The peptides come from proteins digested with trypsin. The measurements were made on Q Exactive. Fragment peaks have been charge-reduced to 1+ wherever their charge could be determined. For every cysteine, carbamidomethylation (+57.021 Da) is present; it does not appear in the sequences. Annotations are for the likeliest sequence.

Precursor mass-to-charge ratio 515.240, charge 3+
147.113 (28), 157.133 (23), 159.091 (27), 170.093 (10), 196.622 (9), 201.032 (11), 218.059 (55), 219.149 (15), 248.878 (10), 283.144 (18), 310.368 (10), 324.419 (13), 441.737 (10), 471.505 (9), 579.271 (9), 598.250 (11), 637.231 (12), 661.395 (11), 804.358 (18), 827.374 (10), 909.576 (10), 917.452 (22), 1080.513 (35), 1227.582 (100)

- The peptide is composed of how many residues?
  12 amino acid residues.

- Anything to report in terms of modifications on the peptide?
  Yes, the following: deamidation on N7.

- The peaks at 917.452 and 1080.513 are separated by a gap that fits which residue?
  Taking the difference yields 163.061, in agreement with tyrosine (Y), residue mass 163.063.

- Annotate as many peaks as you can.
  y1+ = 147.113; y7+ = 917.452; y8+ = 1080.513; y9+ = 1227.582; b2+ = 218.059

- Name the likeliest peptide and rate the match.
  #1 GCVFYLN[+0.9840]RECPK - 0.95